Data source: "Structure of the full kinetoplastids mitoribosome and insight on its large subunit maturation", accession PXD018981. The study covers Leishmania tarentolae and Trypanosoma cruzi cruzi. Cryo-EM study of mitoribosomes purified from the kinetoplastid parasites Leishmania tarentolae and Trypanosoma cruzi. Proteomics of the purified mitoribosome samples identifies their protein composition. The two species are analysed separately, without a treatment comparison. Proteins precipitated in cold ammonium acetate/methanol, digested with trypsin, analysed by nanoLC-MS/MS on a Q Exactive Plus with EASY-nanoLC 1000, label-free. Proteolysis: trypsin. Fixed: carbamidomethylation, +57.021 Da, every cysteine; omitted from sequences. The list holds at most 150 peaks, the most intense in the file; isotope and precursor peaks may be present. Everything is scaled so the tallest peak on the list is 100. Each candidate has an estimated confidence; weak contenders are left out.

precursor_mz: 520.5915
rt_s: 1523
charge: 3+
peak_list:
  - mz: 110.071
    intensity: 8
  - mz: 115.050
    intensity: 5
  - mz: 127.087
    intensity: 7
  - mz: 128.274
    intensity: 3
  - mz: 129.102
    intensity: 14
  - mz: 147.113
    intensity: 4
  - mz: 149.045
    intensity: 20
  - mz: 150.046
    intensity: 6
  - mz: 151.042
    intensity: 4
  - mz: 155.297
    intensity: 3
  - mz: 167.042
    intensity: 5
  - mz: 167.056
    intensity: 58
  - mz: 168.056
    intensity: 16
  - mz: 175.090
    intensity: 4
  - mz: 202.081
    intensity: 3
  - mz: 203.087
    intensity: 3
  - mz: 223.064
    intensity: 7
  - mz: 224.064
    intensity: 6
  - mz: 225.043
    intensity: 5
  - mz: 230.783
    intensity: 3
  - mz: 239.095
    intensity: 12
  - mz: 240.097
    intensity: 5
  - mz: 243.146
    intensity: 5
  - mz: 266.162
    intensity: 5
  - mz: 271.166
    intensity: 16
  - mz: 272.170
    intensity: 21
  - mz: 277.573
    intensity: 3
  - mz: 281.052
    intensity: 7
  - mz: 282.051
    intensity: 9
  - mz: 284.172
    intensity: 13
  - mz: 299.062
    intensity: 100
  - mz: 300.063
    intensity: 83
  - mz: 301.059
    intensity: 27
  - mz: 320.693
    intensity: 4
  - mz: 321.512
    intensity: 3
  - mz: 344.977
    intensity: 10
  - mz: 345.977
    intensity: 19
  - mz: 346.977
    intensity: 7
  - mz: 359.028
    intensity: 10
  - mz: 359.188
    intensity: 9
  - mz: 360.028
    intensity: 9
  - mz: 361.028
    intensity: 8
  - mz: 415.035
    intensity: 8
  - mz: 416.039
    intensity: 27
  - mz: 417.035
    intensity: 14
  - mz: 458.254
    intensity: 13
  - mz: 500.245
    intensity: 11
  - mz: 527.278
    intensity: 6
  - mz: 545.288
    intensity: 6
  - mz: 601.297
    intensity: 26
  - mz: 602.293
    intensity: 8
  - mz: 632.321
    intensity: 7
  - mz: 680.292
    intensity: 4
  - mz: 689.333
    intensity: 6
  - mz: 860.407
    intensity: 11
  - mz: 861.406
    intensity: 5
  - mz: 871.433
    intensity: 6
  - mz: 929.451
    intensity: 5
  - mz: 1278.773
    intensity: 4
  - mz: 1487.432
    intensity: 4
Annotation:
- 147.113: y1 +K
- 284.172: y2 +H
- 500.245: y4 +SE
- 601.297: y5 +T
- 871.433: y9
- 359.188: b3 +RAM
- 458.254: b4 +V
- 545.288: b5 +S
- 632.321: b6 +S
- 860.407: b10
- 129.102: y1-H2O
- 266.162: y2-H2O
- 527.278: b5-H2O
- 110.071: imm. H
- 861.406: b10 iso1
Peptide matches: {"RAMVSSGGGGVTSEHK": "99%"}
Mods: none; Chemical formula: C62H106N22O23S; Theoretical neutral mass: 1558.7522 Da; Mass error: +0.3 ppm; Intensity explained: 20%; Bond coverage: 10 of 15; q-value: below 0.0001; Order not shown by the fragments: R1-M3, S13-E14